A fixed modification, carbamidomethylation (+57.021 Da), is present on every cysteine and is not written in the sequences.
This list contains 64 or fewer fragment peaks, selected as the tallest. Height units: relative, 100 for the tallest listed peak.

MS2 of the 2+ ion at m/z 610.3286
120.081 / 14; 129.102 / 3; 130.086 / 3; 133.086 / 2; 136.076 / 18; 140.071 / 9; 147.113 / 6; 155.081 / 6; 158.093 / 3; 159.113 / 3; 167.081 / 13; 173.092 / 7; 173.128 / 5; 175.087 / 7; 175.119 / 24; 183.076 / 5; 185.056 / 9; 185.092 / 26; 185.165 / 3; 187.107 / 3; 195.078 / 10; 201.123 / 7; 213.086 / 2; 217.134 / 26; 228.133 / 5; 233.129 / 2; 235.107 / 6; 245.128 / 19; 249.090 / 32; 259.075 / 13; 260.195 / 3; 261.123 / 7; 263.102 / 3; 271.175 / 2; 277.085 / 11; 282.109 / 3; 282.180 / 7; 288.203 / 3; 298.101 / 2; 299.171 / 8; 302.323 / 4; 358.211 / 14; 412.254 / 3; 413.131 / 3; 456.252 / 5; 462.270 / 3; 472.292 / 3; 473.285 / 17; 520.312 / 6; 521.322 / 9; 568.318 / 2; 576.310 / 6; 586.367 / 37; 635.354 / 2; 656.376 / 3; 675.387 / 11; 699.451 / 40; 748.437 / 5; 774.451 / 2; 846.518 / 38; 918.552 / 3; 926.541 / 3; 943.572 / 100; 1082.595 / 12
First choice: M[Oxidation]EPFLLNAIR, almost certain, 99%
Modifications: oxidation on M1
Molecular formula: C55H90N14O15S
Calculated mass: 1218.6431 Da
Precursor error: -0.4 ppm
Share of listed intensity explained: 63%
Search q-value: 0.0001
Precursor neutral mass: 1218.643 Da
Residues whose order the peaks leave open: M1-E2, N7-A8
Fragment ions: 943.572 [y8], 699.451 [y6], 846.518 [y7], 586.367 [y5], 249.090 [a2], 217.134 [int PF-CO], 175.119 [y1], 245.128 [int PF], 473.285 [y4], 358.211 [int PFL], 120.081 [imm F], 259.075 [b2-H2O], 277.085 [b2], 299.171 [int LNA], 228.133 [int LN], 456.252 [y4-NH3], 926.541 [y8-NH3], 656.376 [int PFLLNA], 158.093 [y1-NH3], 472.292 [y8++], 288.203 [y2], 412.254 [int LLNA], 213.086 [b2-CH4SO], 271.175 [y2-NH3]

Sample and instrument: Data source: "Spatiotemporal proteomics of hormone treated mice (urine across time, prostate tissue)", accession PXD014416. Organism: Mus musculus. Conditions of this sample: material: prostate; treatment: untreated; time: 8 weeks. Proteolytic enzyme: trypsin. How were the spectra acquired? On Q Exactive, using HCD.